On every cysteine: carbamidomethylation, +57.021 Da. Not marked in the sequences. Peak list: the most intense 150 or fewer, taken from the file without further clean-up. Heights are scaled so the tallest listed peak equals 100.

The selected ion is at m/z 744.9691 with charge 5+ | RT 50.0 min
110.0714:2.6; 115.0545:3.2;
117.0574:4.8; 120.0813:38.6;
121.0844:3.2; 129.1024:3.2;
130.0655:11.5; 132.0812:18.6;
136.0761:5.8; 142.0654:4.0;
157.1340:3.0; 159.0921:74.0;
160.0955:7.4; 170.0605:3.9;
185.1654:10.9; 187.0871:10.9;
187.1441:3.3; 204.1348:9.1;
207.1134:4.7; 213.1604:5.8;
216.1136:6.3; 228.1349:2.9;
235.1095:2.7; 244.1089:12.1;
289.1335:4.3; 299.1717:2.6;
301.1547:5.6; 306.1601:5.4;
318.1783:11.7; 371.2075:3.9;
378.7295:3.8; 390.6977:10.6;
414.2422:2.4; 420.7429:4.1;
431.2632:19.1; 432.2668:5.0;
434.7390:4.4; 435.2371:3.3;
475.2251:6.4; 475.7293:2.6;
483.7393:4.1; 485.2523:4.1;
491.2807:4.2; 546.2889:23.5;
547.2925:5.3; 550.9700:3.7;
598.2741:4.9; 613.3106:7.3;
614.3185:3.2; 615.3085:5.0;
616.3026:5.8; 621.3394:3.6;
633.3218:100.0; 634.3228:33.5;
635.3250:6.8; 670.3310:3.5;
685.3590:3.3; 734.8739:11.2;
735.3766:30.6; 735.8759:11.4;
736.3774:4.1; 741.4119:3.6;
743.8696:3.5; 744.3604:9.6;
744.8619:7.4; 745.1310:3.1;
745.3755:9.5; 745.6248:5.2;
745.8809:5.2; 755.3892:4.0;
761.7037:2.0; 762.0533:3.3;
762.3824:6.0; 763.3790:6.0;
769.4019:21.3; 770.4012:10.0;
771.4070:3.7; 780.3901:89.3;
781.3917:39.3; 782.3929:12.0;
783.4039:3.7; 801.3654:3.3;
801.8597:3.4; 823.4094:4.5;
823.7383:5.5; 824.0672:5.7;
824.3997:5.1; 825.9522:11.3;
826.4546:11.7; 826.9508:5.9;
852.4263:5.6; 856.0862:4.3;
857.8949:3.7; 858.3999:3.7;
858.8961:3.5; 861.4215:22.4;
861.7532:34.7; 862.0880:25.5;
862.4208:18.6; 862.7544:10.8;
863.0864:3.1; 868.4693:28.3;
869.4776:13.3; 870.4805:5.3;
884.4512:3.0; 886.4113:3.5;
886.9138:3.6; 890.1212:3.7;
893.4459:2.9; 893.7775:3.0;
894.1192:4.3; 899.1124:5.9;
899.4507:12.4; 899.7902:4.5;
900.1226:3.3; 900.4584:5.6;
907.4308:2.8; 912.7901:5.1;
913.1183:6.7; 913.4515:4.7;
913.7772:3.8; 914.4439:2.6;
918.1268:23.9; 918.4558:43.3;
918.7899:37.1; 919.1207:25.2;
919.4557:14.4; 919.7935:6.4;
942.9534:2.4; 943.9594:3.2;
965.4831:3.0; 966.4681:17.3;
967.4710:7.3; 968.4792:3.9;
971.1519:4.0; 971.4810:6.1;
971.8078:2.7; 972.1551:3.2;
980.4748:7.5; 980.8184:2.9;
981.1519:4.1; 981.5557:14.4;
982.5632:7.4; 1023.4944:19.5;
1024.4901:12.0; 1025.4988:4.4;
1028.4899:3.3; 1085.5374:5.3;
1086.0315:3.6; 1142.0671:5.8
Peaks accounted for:
ion	m/z
immonium H	110.0714
immonium F	120.0813
immonium F isotope	121.0844
y1-H2O	129.1024
immonium Y	136.0761
immonium W	159.0921
immonium W isotope	160.0955
internal-VI-CO	185.1654
y2	204.1348
a2	207.1134
internal-VI	213.1604
internal-GW-CO	216.1136
internal-NL	228.1349
b2	235.1095
internal-GW	244.1089
y3-NH3	301.1547
y3	318.1783
y7^2	390.6977
y4	431.2632
y4 isotope	432.2668
b8^2	434.7390
b8^2 isotope	435.2371
y8-NH3^2	475.2251
y8-NH3^2 isotope	475.7293
y8^2	483.7393
y5	546.2889
y5 isotope	547.2925
y6-H2O	615.3085
y6	633.3218
y6 isotope	634.3228
y6 2nd isotope	635.3250
b7	755.3892
b20^3	762.3824
y7	780.3901
y7 isotope	781.3917
y7 2nd isotope	782.3929
y15-NH3^2	823.4094
b8	868.4693
b8 isotope	869.4776
b8 2nd isotope	870.4805
y8	966.4681
y8 isotope	967.4710
y8 2nd isotope	968.4792
y9	1023.4944
y9 isotope	1024.4901
y9 2nd isotope	1025.4988
Proposed peptides:
1) AYHQGVVIVTCPGCQNHHIIADNLGWFSDLNGK [0.90]
Modified residues: only the fixed ones | Precursor mass error: +9.8 ppm

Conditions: This one is from Homo sapiens. Ions fragmented via HCD.